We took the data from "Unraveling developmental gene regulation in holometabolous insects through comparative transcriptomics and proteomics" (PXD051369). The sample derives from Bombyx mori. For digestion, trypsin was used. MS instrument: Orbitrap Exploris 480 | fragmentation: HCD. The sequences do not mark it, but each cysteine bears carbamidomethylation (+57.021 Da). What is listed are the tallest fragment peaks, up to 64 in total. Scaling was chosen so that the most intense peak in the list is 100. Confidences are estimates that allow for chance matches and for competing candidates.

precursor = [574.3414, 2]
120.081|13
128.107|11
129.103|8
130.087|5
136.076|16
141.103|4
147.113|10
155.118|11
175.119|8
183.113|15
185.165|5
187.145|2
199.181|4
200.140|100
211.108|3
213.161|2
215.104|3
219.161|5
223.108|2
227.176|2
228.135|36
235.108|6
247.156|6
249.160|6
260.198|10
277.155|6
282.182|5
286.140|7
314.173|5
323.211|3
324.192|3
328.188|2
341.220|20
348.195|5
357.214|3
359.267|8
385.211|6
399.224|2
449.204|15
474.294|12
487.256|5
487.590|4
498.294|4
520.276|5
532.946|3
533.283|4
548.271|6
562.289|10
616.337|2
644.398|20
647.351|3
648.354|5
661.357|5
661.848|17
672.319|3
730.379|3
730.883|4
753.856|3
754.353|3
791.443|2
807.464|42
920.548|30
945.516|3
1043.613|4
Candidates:
1) NLLYAVDVLK	secure, 99%
PTMs: none | Chemical formula: C54H90N12O15 | Calculated monoisotopic mass: 1146.6649 Da | Precursor error: +2.9 ppm | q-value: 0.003 | Neutral mass: 1146.668 Da
Identified fragments:
y1-H2O	129.10
y1-NH3	130.09
immonium Y	136.08
y1	147.11
int(VL-CO)	185.17
int(LL-CO)	199.18
a2	200.14
b2-NH3	211.11
int(VL)	213.16
int(VD)	215.10
int(LL)	227.18
b2	228.14
int(YA)	235.11
int(LY-CO)	249.16
y2	260.20
int(LY)	277.16
int(VDV)	314.17
b3-H2O	323.21
b3-NH3	324.19
int(DVL)	328.19
b3	341.22
int(LYA)	348.20
y3	359.27
int(AVDV)	385.21
int(YAVD)	449.20
y4	474.29
b4-NH3	487.26
y6	644.40
y7	807.46
y8	920.55
Probably co-isolated: GIDIYVNIIK, 2+, precursor 574.34. Ions: b3 286.14, b4 399.22, b5 562.29, b6 661.36